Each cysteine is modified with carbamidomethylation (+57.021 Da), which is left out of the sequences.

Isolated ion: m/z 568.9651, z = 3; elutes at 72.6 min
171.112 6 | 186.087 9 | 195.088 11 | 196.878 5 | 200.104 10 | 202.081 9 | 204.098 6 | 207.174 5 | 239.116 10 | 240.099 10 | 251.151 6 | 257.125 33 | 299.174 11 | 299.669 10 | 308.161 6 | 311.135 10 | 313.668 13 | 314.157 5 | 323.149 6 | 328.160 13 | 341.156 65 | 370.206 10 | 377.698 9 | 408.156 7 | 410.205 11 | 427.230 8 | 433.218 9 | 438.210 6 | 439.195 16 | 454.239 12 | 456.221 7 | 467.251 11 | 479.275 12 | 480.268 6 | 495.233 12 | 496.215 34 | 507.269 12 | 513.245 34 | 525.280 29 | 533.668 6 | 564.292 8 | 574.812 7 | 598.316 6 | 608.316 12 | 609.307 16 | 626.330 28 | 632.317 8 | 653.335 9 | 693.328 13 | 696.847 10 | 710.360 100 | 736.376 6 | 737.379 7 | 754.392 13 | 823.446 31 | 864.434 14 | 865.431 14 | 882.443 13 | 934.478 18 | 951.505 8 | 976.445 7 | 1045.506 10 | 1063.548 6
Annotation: 710.360 = y7; 341.156 = y3; 513.245 = b6; 496.215 = b6-NH3; 257.125 = b3; 823.446 = y8; 525.280 = y5; 626.330 = b7; 934.478 = y9-NH3; 609.307 = b7-NH3; 439.195 = b5-NH3; 865.431 = b9-NH3; 864.434 = b9-H2O; 328.160 = b4; 882.443 = b9; 754.392 = b8; 693.328 = y7-NH3; 495.233 = b6-H2O; 454.239 = y4; 608.316 = b7-H2O; 195.088 = internal HG; 299.174 = internal QGI; 240.099 = b3-NH3; 239.116 = b3-H2O; 200.104 = b2; 311.135 = b4-NH3; 653.335 = y6; 186.087 = y2-H2O; 427.230 = internal QGIQ; 951.505 = y9; 456.221 = b5; 204.098 = y2; 438.210 = b5-H2O; 736.376 = b8-H2O; 251.151 = internal LH; 171.112 = internal GI; 323.149 = y3-H2O
Sequence: QAGAQGIQQIGQALHGQ, probability 0.99
Modified residues: none; Theoretical neutral mass: 1703.8703 Da; Mass error: +1.8 ppm; Intensity explained: 75%; Backbone bonds with an ion: 14 of 16; Protein: Uncharacterized protein (RvY_14933, A0A1D1VUR3); Protein's organism: Ramazzottius varieornatus; Precursor neutral mass: 1703.873 Da; Residues the ladder does not order: Q1-A2, G16-Q17

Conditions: Species listed for the study: Ramazzottius varieornatus and Hypsibius exemplaris. Sample details: material: storage cells; treatment: starved 48 h. Proteins were digested with trypsin. These are HCD spectra acquired on Orbitrap Exploris 480.